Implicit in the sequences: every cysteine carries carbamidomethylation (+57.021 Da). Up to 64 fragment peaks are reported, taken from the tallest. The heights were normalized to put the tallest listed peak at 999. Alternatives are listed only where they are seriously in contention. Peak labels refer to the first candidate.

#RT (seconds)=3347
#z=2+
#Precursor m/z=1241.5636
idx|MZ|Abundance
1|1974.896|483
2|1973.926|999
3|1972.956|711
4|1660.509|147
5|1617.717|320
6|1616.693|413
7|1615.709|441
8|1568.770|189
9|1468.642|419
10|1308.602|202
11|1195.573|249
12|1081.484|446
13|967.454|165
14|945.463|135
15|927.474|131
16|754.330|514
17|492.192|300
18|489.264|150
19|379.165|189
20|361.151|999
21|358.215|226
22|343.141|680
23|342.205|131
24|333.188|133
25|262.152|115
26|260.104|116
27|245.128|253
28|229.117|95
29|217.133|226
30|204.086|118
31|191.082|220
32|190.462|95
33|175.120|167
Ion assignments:
  175.120 y1
  262.152 y2
  333.188 y3
  967.454 y8
  1081.484 y9
  1308.602 y11
  1468.642 y12
  1615.709 y13
  191.082 b1
  379.165 b3
  754.330 b6
  245.128 y2-NH3
  260.104 b2-H2O
  361.151 b3-H2O
  492.192 b4-H2O
  358.215 PFL internal
Best hit: [Carbamyl]-FSTMPFLFCNINNVCNFASR, probability 90%
PTMs: carbamylation on the N-terminus | Elemental formula: C109H160N30O31S3 | Intensity explained: 48% | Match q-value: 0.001 | Order not shown by the fragments: S2-T3, M4-F6, N10-I11, N13-F17

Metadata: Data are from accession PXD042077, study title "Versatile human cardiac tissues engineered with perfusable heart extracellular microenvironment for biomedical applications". Species: Sus scrofa domesticus. The protease here was trypsin. The measurements used Q Exactive HF as the mass spectrometer and HCD for fragmentation.